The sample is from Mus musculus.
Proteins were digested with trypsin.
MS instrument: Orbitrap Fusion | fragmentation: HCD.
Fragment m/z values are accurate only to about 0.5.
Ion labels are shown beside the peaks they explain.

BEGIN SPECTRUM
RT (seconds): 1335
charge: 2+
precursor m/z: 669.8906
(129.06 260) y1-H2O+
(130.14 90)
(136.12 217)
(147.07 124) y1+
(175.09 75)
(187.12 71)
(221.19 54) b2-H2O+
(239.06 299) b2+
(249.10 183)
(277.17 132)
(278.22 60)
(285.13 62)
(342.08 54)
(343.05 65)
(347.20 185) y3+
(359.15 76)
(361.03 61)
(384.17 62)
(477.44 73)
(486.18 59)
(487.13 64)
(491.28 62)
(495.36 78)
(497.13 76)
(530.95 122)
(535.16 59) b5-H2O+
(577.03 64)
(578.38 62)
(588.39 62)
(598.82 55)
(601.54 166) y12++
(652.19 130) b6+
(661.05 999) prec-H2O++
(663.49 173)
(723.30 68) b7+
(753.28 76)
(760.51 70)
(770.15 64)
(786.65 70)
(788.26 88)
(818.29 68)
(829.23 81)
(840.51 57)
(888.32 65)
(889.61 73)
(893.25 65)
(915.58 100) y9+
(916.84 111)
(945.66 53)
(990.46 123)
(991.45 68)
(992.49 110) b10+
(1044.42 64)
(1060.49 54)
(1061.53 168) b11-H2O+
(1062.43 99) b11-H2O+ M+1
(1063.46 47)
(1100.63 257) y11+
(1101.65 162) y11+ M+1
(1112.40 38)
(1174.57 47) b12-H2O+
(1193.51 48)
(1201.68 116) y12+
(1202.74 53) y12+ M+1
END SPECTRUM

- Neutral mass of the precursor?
  1337.767 Da, which is the difference m/z − 1.00728 multiplied by 2.

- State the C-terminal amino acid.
  Lysine (K).

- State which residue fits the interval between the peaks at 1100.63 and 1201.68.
  Measured gap 101.05 versus residue mass 101.05: a match to threonine (T).

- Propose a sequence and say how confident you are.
  HTGKEVAGLVSLK
Reliability: confident
Other candidates: none close